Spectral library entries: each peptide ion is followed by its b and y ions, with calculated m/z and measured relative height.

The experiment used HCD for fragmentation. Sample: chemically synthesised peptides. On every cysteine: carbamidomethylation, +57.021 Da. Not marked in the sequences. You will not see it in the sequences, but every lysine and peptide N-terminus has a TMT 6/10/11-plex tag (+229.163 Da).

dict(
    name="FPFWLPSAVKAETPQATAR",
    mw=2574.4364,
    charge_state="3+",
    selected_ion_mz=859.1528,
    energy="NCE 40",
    ions={175.119: (170, "y1"), 246.156: (30, "y2"), 347.204: (20, "y3"), 377.239: (999, "b1"), 418.241: (30, "y4"), 474.291: (220, "b2"), 546.299: (10, "y5"), 621.360: (290, "b3"), 643.352: (180, "y6"), 651.372: (70, "y10(2+)"), 700.907: (40, "y11(2+)"), 736.425: (50, "y12(2+)"), 744.400: (200, "y7"), 779.941: (40, "y13(2+)"), 807.439: (310, "b4"), 816.489: (40, "b10(2+)"), 828.468: (450, "y14(2+)"), 852.008: (20, "b11(2+)"), 873.442: (80, "y8"), 885.010: (110, "y15(2+)"), 916.529: (50, "b12(2+)"), 920.523: (210, "b5"), 944.480: (170, "y9"), 967.053: (20, "b13(2+)"), 978.049: (50, "y16(2+)"), 1051.583: (30, "y17(2+)"), 1079.609: (10, "b15(2+)"), 1100.110: (80, "y18(2+)"), 1104.608: (20, "b7"), 1175.645: (20, "b8"), 1274.714: (20, "b9"), 1301.737: (100, "y10"), 1400.806: (40, "y11"), 1471.843: (30, "y12"), 1558.875: (70, "y13"), 1655.928: (320, "y14"), 1769.012: (40, "y15")}
)

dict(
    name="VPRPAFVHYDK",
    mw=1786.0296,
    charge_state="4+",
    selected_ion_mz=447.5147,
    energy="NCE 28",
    ions={291.700: (140, "b3(2+)"), 327.687: (130, "y3(2+)"), 329.239: (80, "b1"), 375.745: (20, "b5(2+)"), 376.276: (360, "y1"), 378.564: (290, "b8(3+)"), 396.216: (110, "y4(2+)"), 402.555: (30, "y8(3+)"), 432.919: (50, "b9(3+)"), 445.750: (10, "y5(2+)"), 449.279: (200, "b6(2+)"), 471.261: (230, "b10(3+)"), 486.940: (10, "y10(3+)"), 491.303: (689, "y2"), 498.813: (999, "b7(2+)"), 519.284: (30, "y6(2+)"), 554.803: (10, "y7(2+)"), 567.343: (789, "b8(2+)"), 603.329: (90, "y8(2+)"), 654.366: (390, "y3"), 706.388: (10, "b10(2+)"), 791.425: (20, "y4"), 897.551: (10, "b6"), 996.619: (30, "b7")}
)

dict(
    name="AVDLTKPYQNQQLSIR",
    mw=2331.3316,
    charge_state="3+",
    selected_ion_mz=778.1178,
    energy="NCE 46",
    ions={175.119: (440, "y1"), 288.203: (60, "y2"), 301.207: (579, "b1"), 375.235: (100, "y3"), 400.276: (210, "b2"), 488.319: (70, "y4"), 515.303: (999, "b3"), 543.850: (250, "b6(2+)"), 592.376: (10, "b7(2+)"), 616.378: (50, "y5"), 628.387: (180, "b4"), 673.908: (60, "b8(2+)"), 729.434: (130, "b5"), 737.937: (40, "b9(2+)"), 744.436: (60, "y6"), 794.959: (30, "b10(2+)"), 858.479: (50, "y7"), 909.525: (10, "y13(2+)"), 986.538: (60, "y8"), 1086.692: (10, "b6"), 1149.601: (40, "y9"), 1246.654: (170, "y10")}
)

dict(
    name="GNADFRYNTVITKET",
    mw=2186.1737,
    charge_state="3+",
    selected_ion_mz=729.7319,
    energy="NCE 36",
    ions={287.192: (40, "b1"), 401.235: (50, "b2"), 445.738: (60, "b6(2+)"), 472.272: (60, "b3"), 584.291: (30, "b8(2+)"), 587.299: (999, "b4"), 606.366: (100, "y3"), 634.815: (40, "b9(2+)"), 684.349: (50, "b10(2+)"), 707.414: (190, "y4"), 727.414: (60, "y10(2+)"), 740.891: (50, "b11(2+)"), 791.415: (50, "b12(2+)"), 800.948: (739, "y11(2+)"), 820.498: (150, "y5"), 919.566: (60, "y6"), 970.044: (10, "b13(2+)"), 1020.614: (40, "y7"), 1134.657: (20, "y8"), 1297.720: (30, "y9"), 1367.691: (10, "b10"), 1480.775: (10, "b11")}
)

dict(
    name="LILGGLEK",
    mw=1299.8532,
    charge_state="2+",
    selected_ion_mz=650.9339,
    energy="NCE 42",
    ions={343.254: (999, "b1"), 376.276: (380, "y1"), 456.338: (559, "b2"), 505.318: (180, "y2"), 569.422: (200, "b3"), 618.402: (70, "y3"), 626.444: (90, "b4"), 675.424: (110, "y4"), 683.465: (150, "b5"), 732.445: (330, "y5"), 796.549: (70, "b6"), 845.529: (240, "y6"), 925.592: (50, "b7"), 958.613: (140, "y7")}
)

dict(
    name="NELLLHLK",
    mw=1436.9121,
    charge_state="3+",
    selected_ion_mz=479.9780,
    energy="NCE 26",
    ions={313.713: (999, "y3(2+)"), 370.255: (140, "y4(2+)"), 376.276: (619, "y1"), 426.797: (20, "y5(2+)"), 473.256: (150, "b2"), 475.287: (500, "b6(2+)"), 483.339: (60, "y6(2+)"), 489.360: (949, "y2"), 531.829: (130, "b7(2+)"), 586.340: (280, "b3"), 626.419: (420, "y3"), 699.424: (649, "b4"), 739.503: (90, "y4"), 812.508: (869, "b5")}
)

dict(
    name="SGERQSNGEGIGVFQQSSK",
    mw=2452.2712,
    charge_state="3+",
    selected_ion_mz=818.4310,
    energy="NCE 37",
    ions={317.202: (100, "b1"), 330.187: (70, "b4(2+)"), 376.276: (320, "y1"), 394.217: (50, "b5(2+)"), 463.308: (390, "y2"), 494.754: (60, "b7(2+)"), 503.266: (100, "b3"), 523.265: (70, "b8(2+)"), 550.340: (799, "y3"), 587.786: (370, "b9(2+)"), 616.297: (410, "b10(2+)"), 672.839: (270, "b11(2+)"), 678.398: (579, "y4"), 701.350: (999, "b12(2+)"), 750.884: (519, "b13(2+)"), 790.418: (80, "y13(2+)"), 806.457: (340, "y5"), 824.418: (270, "b14(2+)"), 874.458: (90, "b6"), 888.447: (240, "b15(2+)"), 952.477: (120, "b16(2+)"), 953.525: (350, "y6"), 976.013: (90, "y16(2+)"), 1045.522: (30, "b8"), 1052.594: (30, "y7"), 1109.615: (120, "y8"), 1174.565: (70, "b9"), 1231.586: (60, "b10"), 1344.671: (30, "b11"), 1401.692: (60, "b12")}
)

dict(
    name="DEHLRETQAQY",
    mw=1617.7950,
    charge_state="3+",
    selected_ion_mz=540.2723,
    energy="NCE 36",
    ions={182.081: (230, "y1"), 306.153: (40, "b3(2+)"), 310.140: (10, "y2"), 345.197: (120, "b1"), 440.746: (50, "b5(2+)"), 474.240: (110, "b2"), 505.267: (60, "b6(2+)"), 555.791: (220, "b7(2+)"), 611.299: (160, "b3"), 619.820: (999, "b8(2+)"), 655.339: (360, "b9(2+)"), 719.368: (170, "b10(2+)"), 724.383: (30, "b4"), 1110.574: (10, "b7"), 1238.633: (10, "b8"), 1309.670: (10, "b9")}
)

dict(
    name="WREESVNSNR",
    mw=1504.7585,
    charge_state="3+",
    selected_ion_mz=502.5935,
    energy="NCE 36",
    ions={175.119: (509, "y1"), 286.679: (150, "b2(2+)"), 289.162: (50, "y2"), 295.156: (10, "y5(2+)"), 351.200: (90, "b3(2+)"), 376.194: (170, "y3"), 415.722: (280, "b4(2+)"), 459.238: (220, "b5(2+)"), 490.237: (649, "y4"), 508.772: (210, "b6(2+)"), 545.765: (30, "y9(2+)"), 565.793: (470, "b7(2+)"), 589.305: (260, "y5"), 609.309: (240, "b8(2+)"), 666.331: (420, "b9(2+)"), 676.337: (999, "y6"), 805.380: (170, "y7"), 934.422: (150, "y8"), 1016.536: (30, "b6"), 1130.579: (30, "b7")}
)

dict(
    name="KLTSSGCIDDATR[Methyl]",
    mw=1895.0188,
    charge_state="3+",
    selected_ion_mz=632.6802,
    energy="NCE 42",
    ions={189.135: (779, "y1"), 290.182: (70, "y2"), 294.218: (310, "b1(2+)"), 350.760: (170, "b2(2+)"), 361.219: (999, "y3"), 401.284: (250, "b3(2+)"), 444.800: (140, "b4(2+)"), 476.246: (599, "y4"), 488.316: (170, "b5(2+)"), 516.826: (210, "b6(2+)"), 587.428: (90, "b1"), 591.273: (200, "y5"), 596.842: (500, "b7(2+)"), 653.384: (60, "b8(2+)"), 700.512: (40, "b2"), 704.357: (90, "y6"), 710.897: (240, "b9(2+)"), 768.411: (400, "b10(2+)"), 801.560: (20, "b3"), 803.929: (30, "b11(2+)"), 854.453: (20, "b12(2+)"), 864.388: (50, "y7"), 888.592: (10, "b4"), 921.409: (90, "y8"), 975.624: (20, "b5"), 1008.441: (80, "y9"), 1032.645: (30, "b6"), 1095.474: (100, "y10"), 1192.676: (20, "b7"), 1196.521: (80, "y11"), 1309.605: (70, "y12"), 1420.787: (10, "b9")}
)